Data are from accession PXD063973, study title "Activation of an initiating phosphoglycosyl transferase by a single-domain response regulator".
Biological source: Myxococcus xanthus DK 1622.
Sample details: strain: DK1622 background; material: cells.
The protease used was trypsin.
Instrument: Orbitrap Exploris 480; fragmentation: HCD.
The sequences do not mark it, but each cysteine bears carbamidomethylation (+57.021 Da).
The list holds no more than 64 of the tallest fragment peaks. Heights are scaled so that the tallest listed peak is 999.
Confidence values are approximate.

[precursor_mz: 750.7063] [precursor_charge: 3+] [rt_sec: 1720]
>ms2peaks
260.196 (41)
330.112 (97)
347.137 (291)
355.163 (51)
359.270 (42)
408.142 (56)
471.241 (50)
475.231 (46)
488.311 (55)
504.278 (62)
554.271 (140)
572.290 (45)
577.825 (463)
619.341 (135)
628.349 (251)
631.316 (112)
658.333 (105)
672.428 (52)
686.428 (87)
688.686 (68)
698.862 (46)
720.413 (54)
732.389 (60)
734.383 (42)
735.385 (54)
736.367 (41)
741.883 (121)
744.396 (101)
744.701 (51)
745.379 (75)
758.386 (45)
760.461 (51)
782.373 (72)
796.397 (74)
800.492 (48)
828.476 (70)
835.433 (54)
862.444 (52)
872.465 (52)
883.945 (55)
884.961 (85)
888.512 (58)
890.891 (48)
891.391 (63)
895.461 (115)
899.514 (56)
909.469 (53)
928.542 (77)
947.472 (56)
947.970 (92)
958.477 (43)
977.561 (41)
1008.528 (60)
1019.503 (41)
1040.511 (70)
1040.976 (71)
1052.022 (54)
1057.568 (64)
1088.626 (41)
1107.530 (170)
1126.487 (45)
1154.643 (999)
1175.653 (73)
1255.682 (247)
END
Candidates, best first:
  GEGIQHLALTTPDIYDTVER, carrying a sodium ion in place of a proton (+21.982 Da) at an undetermined site, probability 40%
  FGEM(+15.99)VDDLRGGLAQLGVGAGDR isolated at M+1, probability 10%
  anything else, probability 50%
Another sequence also explains some of the peaks.
Annotated peaks (first sequence): 1107.530 y9; 554.271 y9++; 895.461 y7; 782.373 y6; 504.278 y4; 872.465 y15++; 744.701 p-H2O+++; 471.241 b9++; 572.290 b11++